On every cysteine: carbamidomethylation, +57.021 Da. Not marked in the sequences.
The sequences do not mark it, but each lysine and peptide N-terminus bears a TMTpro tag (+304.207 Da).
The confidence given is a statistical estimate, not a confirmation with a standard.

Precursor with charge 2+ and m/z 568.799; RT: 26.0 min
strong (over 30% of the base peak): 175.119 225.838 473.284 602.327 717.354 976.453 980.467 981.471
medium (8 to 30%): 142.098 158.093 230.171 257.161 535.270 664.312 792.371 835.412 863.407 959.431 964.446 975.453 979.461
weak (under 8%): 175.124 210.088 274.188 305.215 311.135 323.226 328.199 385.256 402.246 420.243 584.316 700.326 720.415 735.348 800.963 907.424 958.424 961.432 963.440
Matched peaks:
| m/z | ion |
|---|---|
| 175.119 | y1 |
| 274.188 | y2 |
| 402.246 | y4 |
| 473.284 | y5 |
| 602.327 | y6 |
| 717.354 | y7 |
| 420.243 | b1 |
| 535.270 | b2 |
| 664.312 | b3 |
| 735.348 | b4 |
| 792.371 | b5 |
| 863.407 | b6 |
| 158.093 | y1-17 |
| 257.161 | y2-17 |
| 328.199 | y3-17 |
| 584.316 | y6-18 |
| 700.326 | y7-17 |
| 835.412 | a6 |
| 305.215 | intact tag |
Interpretation: DDEAGAVR
Assignment confidence: high
Other contenders: n/a
PTMs: only the fixed ones
Formula: C40[13C]7H78N12[15N]2O18
Calculated mass: 1135.5794 Da
Share of listed intensity explained: 58%
Bonds covered: 7 of 7
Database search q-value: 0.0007
Source protein: Tapasin-related protein (Tapbpl, A6ILT2)
Position in protein: 165-172
Taxon: Rattus norvegicus
Observed mass: 1135.583 Da
Order not fixed by the main ion series: none

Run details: Sample: Rattus norvegicus. Experimental condition: material: whole brain. Proteolysis was carried out with trypsin. Acquisition: HCD on Orbitrap Fusion.